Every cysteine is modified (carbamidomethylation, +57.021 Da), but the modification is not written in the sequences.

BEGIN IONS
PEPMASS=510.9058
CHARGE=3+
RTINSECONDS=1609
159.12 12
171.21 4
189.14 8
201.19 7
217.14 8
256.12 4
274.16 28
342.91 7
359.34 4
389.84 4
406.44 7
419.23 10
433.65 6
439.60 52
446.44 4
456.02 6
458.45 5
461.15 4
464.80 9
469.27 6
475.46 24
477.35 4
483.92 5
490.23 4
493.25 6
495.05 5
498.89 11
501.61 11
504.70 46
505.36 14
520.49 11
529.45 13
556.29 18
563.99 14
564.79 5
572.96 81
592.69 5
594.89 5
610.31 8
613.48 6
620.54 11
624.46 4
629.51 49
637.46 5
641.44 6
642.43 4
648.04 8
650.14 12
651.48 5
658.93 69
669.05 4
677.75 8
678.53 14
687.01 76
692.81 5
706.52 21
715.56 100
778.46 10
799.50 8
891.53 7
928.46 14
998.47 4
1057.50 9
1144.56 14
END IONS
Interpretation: TGDLSEEDKHSNAK - 99%
Error: -0.1 ppm
Share of listed intensity explained: 54%
Bonds covered: 11 of 13
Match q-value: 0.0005
Taxon: Pogona vitticeps
Precursor neutral mass: 1529.696 Da
Residues whose order the peaks leave open: S11-A13
Annotated peaks:
- 159.12: b2+
- 201.19: y2-NH3+
- 256.12: b3-H2O+
- 274.16: b3+
- 342.91: y6++
- 419.23: y4+
- 464.80: y8++
- 520.49: y9-H2O++
- 529.45: y9++
- 556.29: y5+
- 563.99: y10-H2O++
- 572.96: y10++
- 620.54: y11-H2O++
- 629.51: y11++
- 687.01: y12++
- 692.81: b13++
- 706.52: y13-H2O++
- 715.56: y13++
- 799.50: y7+
- 928.46: y8+
- 1057.50: y9+
- 1144.56: y10+

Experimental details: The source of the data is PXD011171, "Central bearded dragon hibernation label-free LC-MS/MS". Sampled organism(s): Pogona vitticeps. The study profiles transcriptome and proteome changes across the hibernation season in a reptile, the central bearded dragon. Brain, heart and skeletal muscle were taken from three male animals per time point; proteomics compared late hibernation with 2 months post-arousal using label-free quantification. The proteins underwent trypsin digestion. Mass spectrometer used: Orbitrap Fusion Lumos. MS2 resolution: low (0.5 m/z tolerance).